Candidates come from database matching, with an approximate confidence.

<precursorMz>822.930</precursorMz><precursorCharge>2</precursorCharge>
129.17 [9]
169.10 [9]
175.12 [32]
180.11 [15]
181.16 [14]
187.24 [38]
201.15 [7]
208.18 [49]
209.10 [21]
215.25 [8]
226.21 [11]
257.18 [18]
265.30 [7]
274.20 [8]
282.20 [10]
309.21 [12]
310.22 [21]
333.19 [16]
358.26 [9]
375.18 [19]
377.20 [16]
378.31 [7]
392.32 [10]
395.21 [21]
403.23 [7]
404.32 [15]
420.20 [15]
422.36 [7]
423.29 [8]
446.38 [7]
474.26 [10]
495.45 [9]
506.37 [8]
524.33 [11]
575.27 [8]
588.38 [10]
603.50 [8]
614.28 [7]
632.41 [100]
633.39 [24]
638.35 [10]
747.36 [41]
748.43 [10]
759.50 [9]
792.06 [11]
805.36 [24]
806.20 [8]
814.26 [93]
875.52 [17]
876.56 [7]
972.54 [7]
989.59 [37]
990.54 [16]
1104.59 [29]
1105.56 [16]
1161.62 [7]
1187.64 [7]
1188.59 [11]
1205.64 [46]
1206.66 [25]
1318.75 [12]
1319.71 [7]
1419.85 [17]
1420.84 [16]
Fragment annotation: y1 at 175.12 | y2 at 274.20 | y3 at 375.18 | y4 at 474.26 | y5 at 575.27 | y6 at 632.41 | y7 at 747.36 | y8 at 875.52 | y9 at 989.59 | y9++ at 495.45 | y10 at 1104.59 | y11 at 1205.64 | y11++ at 603.50 | y12 at 1318.75 | y13 at 1419.85 | b2 at 226.21 | y2-NH3 at 257.18 | y3-NH3 at 358.26 | y6-H2O at 614.28 | y9-NH3 at 972.54 | y11-H2O at 1187.64 | y11-NH3 at 1188.59 | b2-H2O at 208.18 | b3-H2O at 309.21 | b3-NH3 at 310.22 | b4-H2O at 422.36 | b4-NH3 at 423.29 | b5-NH3 at 524.33 | b6-H2O at 638.35 | prec-H2O++ at 814.26 | y6 M+1 at 633.39 | y7 M+1 at 748.43 | y8 M+1 at 876.56 | y9 M+1 at 990.54 | y10 M+1 at 1105.56 | y11 M+1 at 1206.66 | y12 M+1 at 1319.71 | y13 M+1 at 1420.84
Candidates:
* QPTITDNKDGTVTVR (prob. 99%)
Mods: none; Elemental formula: C68H117N21O26; Calculated monoisotopic mass: 1643.8479 Da; Share of listed intensity explained: 71%; Backbone bonds with an ion: 13 of 14; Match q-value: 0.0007; Protein: Filamin-A (FLNA, P21333); Stretches of unproven order: Q1-P2

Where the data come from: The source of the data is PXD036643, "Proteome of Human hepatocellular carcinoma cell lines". The analysed material came from Homo sapiens. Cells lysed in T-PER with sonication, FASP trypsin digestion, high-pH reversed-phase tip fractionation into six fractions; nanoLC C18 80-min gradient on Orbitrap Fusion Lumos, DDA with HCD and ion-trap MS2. The sample: run type: fraction series; strain: HCCLM3; material: cultured cells; health: hepatocellular carcinoma; medium: DMEM with 10% fetal bovine serum; extract: whole-cell lysate tryptic peptides, high-pH reversed-phase fractionated; fraction: 3. Proteins were cut into peptides with trypsin. Fragmentation mode: HCD. Fragment m/z values are accurate only to about 0.5.